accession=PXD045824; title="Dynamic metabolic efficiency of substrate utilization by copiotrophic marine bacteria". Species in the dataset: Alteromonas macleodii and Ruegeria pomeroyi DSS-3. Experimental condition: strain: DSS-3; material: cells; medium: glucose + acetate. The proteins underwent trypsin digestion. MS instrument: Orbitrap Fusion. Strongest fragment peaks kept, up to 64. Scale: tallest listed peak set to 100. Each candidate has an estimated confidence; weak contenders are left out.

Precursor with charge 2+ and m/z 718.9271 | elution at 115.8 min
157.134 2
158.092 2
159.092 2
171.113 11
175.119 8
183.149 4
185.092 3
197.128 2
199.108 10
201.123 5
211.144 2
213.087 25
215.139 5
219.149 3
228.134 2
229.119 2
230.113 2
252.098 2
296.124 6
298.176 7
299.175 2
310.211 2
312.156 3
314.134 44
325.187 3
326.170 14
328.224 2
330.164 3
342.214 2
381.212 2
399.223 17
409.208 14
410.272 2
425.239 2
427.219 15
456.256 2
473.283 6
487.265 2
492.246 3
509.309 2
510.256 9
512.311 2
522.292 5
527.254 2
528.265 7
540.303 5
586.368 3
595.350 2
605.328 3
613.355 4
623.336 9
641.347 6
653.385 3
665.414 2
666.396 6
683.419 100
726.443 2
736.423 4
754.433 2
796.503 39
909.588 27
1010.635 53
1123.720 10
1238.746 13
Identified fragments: 175.119 y1 +R, 473.283 y5, 586.368 y6 +I, 683.419 y7 +P, 342.214 y7^2, 796.503 y8 +L, 909.588 y9 +L, 1010.635 y10 +T, 1123.720 y11 +I, 1238.746 y12 +D, 199.108 b2 +TP, 314.134 b3 +D, 427.219 b4 +I, 528.265 b5 +T, 641.347 b6 +L, 754.433 b7 +L, 158.092 y1-NH3, 456.256 y5-NH3, 666.396 y7-NH3, 296.124 b3-H2O, 409.208 b4-H2O, 510.256 b5-H2O, 623.336 b6-H2O, 736.423 b7-H2O, 171.113 a2, 399.223 a4, 613.355 a6, 726.443 a7, 183.149 LP-CO internal, 185.092 PD-CO internal, 197.128 IT-H2O internal, 201.123 DI-CO internal, 211.144 LP internal, 213.087 PD internal, 215.139 IT internal, 228.134 IGG internal, 229.119 DI internal, 310.211 ITL-H2O internal, 312.156 DIT-H2O internal, 325.187 PIGG internal, 326.170 PDI internal, 328.224 ITL internal, 330.164 DIT internal, 509.309 PIGGLA internal, 540.303 PDITL internal, 653.385 PDITLL internal
Best hit: TPDITLLPIGGLAR
Estimated confidence: near certain, 99%
Alternatives: -
Modifications: none
Monoisotopic mass: 1435.8399 Da
Share of listed intensity explained: 92%
Cleavages seen: 9 of 13